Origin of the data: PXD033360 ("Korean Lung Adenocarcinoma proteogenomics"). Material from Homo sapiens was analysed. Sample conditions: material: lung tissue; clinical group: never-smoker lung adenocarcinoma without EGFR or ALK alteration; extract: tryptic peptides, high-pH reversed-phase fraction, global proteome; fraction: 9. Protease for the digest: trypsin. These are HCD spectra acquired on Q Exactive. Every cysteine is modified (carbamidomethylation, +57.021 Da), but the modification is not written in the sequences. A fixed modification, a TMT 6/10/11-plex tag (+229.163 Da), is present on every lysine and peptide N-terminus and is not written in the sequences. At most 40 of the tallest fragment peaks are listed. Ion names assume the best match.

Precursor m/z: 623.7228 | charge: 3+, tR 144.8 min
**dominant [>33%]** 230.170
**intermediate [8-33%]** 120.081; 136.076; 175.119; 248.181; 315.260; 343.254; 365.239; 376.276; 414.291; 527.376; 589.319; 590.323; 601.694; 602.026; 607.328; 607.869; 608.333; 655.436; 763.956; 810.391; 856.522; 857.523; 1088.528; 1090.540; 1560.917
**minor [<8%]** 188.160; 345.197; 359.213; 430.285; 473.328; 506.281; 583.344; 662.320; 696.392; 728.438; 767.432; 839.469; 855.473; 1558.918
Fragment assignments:
* 376.276 = y1+
* 607.869 = y6++
* 728.438 = y8++
* 763.956 = y9++
* 343.254 = b1+
* 414.291 = b2+
* 527.376 = b3+
* 655.436 = b4+
* 315.260 = a1+
* 120.081 = imm F
* 136.076 = imm Y
* 230.170 = whole tag
Peptide: LAIQFGNYKK
Reliability: 99%
Formula: C80[13C]12H148N17[15N]3O20 | Precursor mass error: -1.4 ppm | Cleavages seen: 5 of 9 | Protein: Biglycan (BGN, P21810) | Protein positions: 359-368 | Order taken from the database: F5-K9